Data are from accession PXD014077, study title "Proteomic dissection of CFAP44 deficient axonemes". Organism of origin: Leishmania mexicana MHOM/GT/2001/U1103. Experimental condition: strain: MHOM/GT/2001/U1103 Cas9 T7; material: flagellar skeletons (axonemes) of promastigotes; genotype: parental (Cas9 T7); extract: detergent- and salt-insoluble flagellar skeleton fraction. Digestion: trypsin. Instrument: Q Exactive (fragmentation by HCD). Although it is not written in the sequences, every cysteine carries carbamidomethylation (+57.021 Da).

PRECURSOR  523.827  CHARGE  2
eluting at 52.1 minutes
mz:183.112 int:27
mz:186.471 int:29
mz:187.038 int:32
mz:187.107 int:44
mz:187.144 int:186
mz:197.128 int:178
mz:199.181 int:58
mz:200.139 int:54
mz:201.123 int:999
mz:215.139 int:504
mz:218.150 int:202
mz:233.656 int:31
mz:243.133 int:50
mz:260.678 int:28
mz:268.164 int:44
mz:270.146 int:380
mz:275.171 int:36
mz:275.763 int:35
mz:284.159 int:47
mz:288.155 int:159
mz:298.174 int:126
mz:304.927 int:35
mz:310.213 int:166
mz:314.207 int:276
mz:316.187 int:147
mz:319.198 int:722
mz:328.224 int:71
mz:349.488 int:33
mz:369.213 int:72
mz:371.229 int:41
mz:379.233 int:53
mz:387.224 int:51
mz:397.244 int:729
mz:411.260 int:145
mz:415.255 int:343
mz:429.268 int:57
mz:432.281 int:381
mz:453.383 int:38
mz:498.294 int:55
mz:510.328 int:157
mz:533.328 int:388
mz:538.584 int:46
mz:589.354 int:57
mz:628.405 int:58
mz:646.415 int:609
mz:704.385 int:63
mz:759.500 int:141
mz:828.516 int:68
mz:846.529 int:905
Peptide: TVSILTITAK
Est. probability: 0.99
Mods: none | Molecular formula: C47H87N11O15 | Calculated monoisotopic mass: 1045.6383 Da | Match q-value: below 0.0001 | Taxon: Leishmania mexicana | Observed mass: 1045.639 Da | Order taken from the database: T1-V2, A9-K10
Labelled peaks: {"183.112": "b2-H2O", "187.107": "internal-VS", "187.144": "internal-LT-CO", "197.128": "internal-LT-H2O", "200.139": "y2-H2O", "201.123": "b2", "215.139": "internal-LT", "218.150": "y2", "270.146": "b3-H2O", "288.155": "b3", "298.174": "internal-TIT-H2O", "310.213": "internal-ILT-H2O", "314.207": "internal-SIL", "316.187": "internal-TIT", "319.198": "y3", "328.224": "internal-ILT", "387.224": "internal-TITA", "415.255": "y4-NH3", "429.268": "internal-LTIT", "432.281": "y4", "533.328": "y5", "628.405": "y6-H2O", "646.415": "y6", "759.500": "y7", "828.516": "y8-H2O", "846.529": "y8"}